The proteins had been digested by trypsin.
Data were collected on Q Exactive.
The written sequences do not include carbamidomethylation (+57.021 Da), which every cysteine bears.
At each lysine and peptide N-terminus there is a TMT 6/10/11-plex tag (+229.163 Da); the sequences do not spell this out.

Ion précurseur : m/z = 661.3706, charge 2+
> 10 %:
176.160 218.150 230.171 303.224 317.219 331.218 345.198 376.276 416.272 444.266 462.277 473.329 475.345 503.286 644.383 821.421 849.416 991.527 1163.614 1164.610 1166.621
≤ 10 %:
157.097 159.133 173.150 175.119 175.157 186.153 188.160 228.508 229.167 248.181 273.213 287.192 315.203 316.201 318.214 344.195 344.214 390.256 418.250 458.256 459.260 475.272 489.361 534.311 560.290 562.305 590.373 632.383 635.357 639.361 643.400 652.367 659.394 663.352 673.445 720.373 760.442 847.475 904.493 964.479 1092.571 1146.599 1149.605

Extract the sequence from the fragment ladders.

The precursor m/z of 661.3706 at charge 2+ translates to a neutral mass of 1320.727 Da.

y series read C-terminus first; origin at water plus a proton (19.018):
y1 376.276: +357.258 = K(+229.16)
y2 473.329: +97.053 = P
y(n) 659.394: +186.065 = a mass that would fit W, or A + D, or E + G
y(n) 760.442: +101.048 = T
y(n) 847.475: +87.033 = S
y(n) 904.493: +57.018 = G
y(n) 991.527: +87.034 = S
From the final y ion to the whole peptide (MH+): 330.21 = T with the terminal +229.16

In the b series, reading runs from the N-terminus and begins at a proton (1.007):
b1 331.218: +330.211 = T with the terminal +229.16
b2 418.250: +87.032 = S
b3 475.272: +57.022 = G
b4 562.305: +87.033 = S
b5 663.352: +101.047 = T
b6 720.373: +57.021 = G
b7 849.416: +129.043 = E
How far from the last b ion to MH+ minus water? 454.31 = a mass that would fit K(+229.16) + P

The match is TSGSTGEPK (calculated mass 1320.729 Da).

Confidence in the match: firm
Annotation: 230.171 [cleaved tag], 303.224 [a1], 331.218 [b1], 376.276 [y1], 390.256 [a2], 418.250 [b2], 473.329 [y2], 475.272 [b3], 534.311 [a4], 562.305 [b4], 635.357 [a5], 652.367 [prec-H2O 2+], 659.394 [y4], 663.352 [b5], 720.373 [b6], 760.442 [y5], 821.421 [a7], 847.475 [y6], 849.416 [b7], 904.493 [y7], 991.527 [y8]